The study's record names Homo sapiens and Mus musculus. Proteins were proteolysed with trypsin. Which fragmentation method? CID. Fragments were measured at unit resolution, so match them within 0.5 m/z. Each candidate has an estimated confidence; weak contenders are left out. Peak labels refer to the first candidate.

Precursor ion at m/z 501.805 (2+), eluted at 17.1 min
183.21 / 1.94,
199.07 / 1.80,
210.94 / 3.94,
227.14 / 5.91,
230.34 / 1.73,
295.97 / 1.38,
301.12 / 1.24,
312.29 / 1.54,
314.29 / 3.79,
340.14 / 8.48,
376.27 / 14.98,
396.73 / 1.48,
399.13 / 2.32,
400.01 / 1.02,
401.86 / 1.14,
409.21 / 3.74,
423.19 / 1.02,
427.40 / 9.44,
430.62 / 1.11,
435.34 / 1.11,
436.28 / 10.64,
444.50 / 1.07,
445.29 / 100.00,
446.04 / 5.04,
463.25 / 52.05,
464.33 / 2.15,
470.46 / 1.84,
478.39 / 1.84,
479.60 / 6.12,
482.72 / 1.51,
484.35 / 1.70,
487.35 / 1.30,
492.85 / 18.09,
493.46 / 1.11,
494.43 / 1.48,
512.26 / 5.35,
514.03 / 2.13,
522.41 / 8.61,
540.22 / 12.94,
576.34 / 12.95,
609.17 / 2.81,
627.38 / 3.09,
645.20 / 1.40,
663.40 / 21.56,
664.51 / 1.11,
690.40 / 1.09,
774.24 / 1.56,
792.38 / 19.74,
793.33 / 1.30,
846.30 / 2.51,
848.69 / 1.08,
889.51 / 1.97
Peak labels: 445.29 = y6++ or y2-H2O | 463.25 = y2 | 663.40 = y4 | 792.38 = y5 | 492.85 = parent-H2O++ | 376.27 = y1 | 576.34 = y3 | 540.22 = b5 | 436.28 = y6-H2O++ | 340.14 = b3 | 512.26 = a5 | 409.21 = b4-H2O | 627.38 = b6 | 609.17 = b6-H2O | 399.13 = a4 | 464.33 = y2 isotope | 793.33 = y5 isotope | 664.51 = y4 isotope
Proposed peptides:
1) IPESLSK[+229.1629], 0.99
Monoisotopic mass: 1001.5960 Da
Intensity explained: 78%
Bonds covered: 5 of 6
From protein: Eukaryotic translation initiation factor 2-alpha kinase 1 (Eif2ak1, Q9Z2R9)
Location: 542-548
Species: Mus musculus
Observed mass: 1001.595 Da
Order taken from the database: I1-P2